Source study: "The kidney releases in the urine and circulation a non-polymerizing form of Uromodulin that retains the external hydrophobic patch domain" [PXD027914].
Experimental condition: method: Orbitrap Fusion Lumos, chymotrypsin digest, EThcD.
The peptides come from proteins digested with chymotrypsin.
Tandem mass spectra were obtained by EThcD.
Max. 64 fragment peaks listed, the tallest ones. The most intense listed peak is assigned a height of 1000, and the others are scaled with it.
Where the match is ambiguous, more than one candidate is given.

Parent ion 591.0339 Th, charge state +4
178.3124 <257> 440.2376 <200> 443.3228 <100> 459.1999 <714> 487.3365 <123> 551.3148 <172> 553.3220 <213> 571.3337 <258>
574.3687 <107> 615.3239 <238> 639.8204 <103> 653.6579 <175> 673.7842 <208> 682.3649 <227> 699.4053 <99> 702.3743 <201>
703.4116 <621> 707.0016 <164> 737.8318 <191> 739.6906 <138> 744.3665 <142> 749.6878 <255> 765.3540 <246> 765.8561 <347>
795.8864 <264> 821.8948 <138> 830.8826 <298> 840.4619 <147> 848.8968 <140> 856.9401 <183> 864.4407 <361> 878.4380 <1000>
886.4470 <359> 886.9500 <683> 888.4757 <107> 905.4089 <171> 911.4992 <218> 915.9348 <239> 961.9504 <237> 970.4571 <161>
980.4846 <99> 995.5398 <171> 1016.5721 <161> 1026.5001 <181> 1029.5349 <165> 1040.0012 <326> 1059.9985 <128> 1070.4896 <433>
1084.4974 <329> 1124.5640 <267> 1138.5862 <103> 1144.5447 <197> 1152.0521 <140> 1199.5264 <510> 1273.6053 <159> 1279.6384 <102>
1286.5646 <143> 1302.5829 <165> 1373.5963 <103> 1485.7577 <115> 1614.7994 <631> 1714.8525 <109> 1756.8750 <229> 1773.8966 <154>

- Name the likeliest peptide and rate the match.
  1. EHRLEC[Carbamidomethyl]GANDM[Oxidation]KVSLGKC[Carbamidomethyl]QL (0.99)

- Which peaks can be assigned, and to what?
  c10 1199.5264, c9 1084.4974, z18++ 1040.0012, c14++ 830.8826, c19+++ 749.6878, c16++ 915.9348, z17++ 961.9504, c5 682.3649, c4 553.3220, c11++ 673.7842, z6 702.3743, c3 440.2376, c12++ 737.8318, c17+++ 653.6579, z16++ 905.4089, c18+++ 707.0016, c8 970.4571, z9 1016.5721, y15++ 848.8968, c18++ 1059.9985, z8 888.4757, z11++ 639.8204, z11+H 1279.6384

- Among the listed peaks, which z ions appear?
  z6, z8, z9, z11, z16, z17 and z18.

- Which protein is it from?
  Uromodulin (UMOD, P07911), residues 330 to 349.

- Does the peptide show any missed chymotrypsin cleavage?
  2 missed, following L4 and L15.